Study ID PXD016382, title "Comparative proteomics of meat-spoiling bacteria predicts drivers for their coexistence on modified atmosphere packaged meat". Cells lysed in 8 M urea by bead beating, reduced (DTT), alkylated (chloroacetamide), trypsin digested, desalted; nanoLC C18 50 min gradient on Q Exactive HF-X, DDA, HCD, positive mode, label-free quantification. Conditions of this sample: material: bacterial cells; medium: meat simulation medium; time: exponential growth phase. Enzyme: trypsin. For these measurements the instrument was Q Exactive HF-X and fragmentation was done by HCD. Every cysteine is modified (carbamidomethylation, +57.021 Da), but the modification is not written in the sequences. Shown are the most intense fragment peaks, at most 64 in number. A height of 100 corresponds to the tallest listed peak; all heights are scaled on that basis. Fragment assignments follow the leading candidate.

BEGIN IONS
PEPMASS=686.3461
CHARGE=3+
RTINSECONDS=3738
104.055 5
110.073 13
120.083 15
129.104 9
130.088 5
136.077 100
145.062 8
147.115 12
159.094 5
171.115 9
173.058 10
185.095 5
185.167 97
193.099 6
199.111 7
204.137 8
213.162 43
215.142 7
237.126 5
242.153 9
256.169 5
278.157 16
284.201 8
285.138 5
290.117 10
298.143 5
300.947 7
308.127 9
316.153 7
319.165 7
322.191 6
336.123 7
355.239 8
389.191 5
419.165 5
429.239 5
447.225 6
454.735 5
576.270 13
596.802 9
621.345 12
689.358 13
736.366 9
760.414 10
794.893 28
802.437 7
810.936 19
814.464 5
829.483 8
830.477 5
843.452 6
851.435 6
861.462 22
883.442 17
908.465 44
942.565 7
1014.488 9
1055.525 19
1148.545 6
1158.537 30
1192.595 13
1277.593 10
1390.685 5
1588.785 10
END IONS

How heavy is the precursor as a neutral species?
Applying (m/z − 1.00728) × 3 yields 2056.016 Da.

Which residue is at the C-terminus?
Residue: lysine (K).

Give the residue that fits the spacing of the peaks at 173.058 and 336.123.
Observed difference: 163.065. Matching residue: tyrosine (Y). Residue mass: 163.063.

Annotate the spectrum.
y1 147.115
y2 278.157
y8 908.465
y8^2 454.735
y10 1192.595
y10^2 596.802
y13^2 760.414
y14^2 810.936
y15^2 861.462
b2 173.058
b3 336.123
y1-H2O 129.104
y1-NH3 130.088
y3-H2O 389.191
b4-H2O 419.165
a2 145.062
a3 308.127
internal AV 171.115
internal PS 185.095
internal TL 215.142
internal HF 285.138
M immonium 104.055
H immonium 110.073
F immonium 120.083
Y immonium 136.077

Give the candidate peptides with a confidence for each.
N[+0.9840]GYTTTLLHFPSFAVEMK, probability 95%

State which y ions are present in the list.
y1, y2, y8, y10, y13, y14 and y15.

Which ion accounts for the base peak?
The ion observed at m/z 136.077 is Y immonium. It represents the immonium ion of tyrosine.